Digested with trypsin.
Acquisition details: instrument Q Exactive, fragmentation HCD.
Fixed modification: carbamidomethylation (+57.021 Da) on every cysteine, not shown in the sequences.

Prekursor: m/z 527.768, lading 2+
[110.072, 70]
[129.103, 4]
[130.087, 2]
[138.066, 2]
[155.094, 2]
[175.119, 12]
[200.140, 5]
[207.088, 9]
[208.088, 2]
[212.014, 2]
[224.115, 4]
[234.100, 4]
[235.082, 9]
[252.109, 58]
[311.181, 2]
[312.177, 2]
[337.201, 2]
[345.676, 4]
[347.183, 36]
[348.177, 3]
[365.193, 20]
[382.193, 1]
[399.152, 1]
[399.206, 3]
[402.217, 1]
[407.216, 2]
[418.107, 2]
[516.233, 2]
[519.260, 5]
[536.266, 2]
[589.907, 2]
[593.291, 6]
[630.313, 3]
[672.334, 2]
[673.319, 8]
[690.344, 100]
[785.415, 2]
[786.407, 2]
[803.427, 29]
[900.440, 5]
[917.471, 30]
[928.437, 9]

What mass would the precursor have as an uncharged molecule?
The neutral mass is 1053.521 Da, from (m/z − 1.00728) × 2.

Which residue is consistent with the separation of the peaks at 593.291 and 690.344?
Gap of 97.053 observed, consistent with residue mass 97.053 for proline (P).

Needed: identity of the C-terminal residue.
That is arginine (R).

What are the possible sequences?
{"HNIPGHSHR": "near certain, 99%"}

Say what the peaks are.
110.072 imm H, 175.119 y1, 224.115 a2, 234.100 b2-H2O, 235.082 b2-NH3, 252.109 b2, 312.177 y2, 337.201 a3, 345.676 y6^2+, 347.183 b3-H2O, 365.193 b3, 399.206 y3, 402.217 y7^2+, 516.233 int. PGHSH, 536.266 y4, 593.291 y5, 672.334 y6-H2O, 673.319 y6-NH3, 690.344 y6, 785.415 y7-H2O, 786.407 y7-NH3, 803.427 y7, 900.440 y8-NH3, 917.471 y8

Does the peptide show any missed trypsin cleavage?
Missed cleavages: none.

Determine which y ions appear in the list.
y1, y2, y3, y4, y5, y6, y7 and y8.

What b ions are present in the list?
b2 and b3.

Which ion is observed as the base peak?
m/z 690.344 is due to y6, that is, the last 6 residues (PGHSHR), charge 1+.